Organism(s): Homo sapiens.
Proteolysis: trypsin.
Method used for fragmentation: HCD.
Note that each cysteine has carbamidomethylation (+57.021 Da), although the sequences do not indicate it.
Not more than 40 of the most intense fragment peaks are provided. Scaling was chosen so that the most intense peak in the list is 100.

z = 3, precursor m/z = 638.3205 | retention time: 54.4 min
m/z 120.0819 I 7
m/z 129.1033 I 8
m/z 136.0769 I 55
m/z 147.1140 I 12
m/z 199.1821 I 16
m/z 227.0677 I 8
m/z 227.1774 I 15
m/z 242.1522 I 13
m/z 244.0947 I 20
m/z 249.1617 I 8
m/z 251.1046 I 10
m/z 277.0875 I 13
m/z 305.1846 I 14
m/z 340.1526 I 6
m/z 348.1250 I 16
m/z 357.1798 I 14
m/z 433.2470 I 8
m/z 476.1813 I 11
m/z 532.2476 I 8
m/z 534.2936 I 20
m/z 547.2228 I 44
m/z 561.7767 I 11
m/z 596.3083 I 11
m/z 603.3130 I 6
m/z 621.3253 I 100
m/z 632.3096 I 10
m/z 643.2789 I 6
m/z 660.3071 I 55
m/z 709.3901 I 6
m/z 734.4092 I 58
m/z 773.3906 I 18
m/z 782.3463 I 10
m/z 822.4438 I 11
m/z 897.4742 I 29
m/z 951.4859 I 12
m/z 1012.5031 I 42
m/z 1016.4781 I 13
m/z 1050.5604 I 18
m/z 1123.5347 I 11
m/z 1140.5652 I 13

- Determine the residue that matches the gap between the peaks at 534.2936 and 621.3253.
  Taking the difference yields 87.0317, in agreement with serine (S), residue mass 87.0320.

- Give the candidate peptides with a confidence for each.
  M[Oxidation]EAQALLQDYISTQSAK (firm)

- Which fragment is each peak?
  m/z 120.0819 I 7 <?>
m/z 129.1033 I 8 <y1-H2O>
m/z 136.0769 I 55 <immonium Y>
m/z 147.1140 I 12 <y1>
m/z 199.1821 I 16 <internal LL-CO>
m/z 227.0677 I 8 <?>
m/z 227.1774 I 15 <internal LL>
m/z 242.1522 I 13 <internal LQ>
m/z 244.0947 I 20 <internal QD>
m/z 249.1617 I 8 <?>
m/z 251.1046 I 10 <?>
m/z 277.0875 I 13 <b2>
m/z 305.1846 I 14 <y3>
m/z 340.1526 I 6 <?>
m/z 348.1250 I 16 <b3>
m/z 357.1798 I 14 <internal LQD>
m/z 433.2470 I 8 <y4>
m/z 476.1813 I 11 <b4>
m/z 532.2476 I 8 <?>
m/z 534.2936 I 20 <y5>
m/z 547.2228 I 44 <b5>
m/z 561.7767 I 11 <y10-H2O++>
m/z 596.3083 I 11 <b6-CH4SO>
m/z 603.3130 I 6 <y6-H2O>
m/z 621.3253 I 100 <y6>
m/z 632.3096 I 10 <a6>
m/z 643.2789 I 6 <b6-NH3>
m/z 660.3071 I 55 <b6>
m/z 709.3901 I 6 <b7-CH4SO>
m/z 734.4092 I 58 <y7>
m/z 773.3906 I 18 <b7>
m/z 782.3463 I 10 <?>
m/z 822.4438 I 11 <?>
m/z 897.4742 I 29 <y8>
m/z 951.4859 I 12 <?>
m/z 1012.5031 I 42 <y9>
m/z 1016.4781 I 13 <b9>
m/z 1050.5604 I 18 <?>
m/z 1123.5347 I 11 <y10-NH3>
m/z 1140.5652 I 13 <y10>

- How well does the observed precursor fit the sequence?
  The calculated m/z comes out at 638.3155, for an error of +7.8 ppm.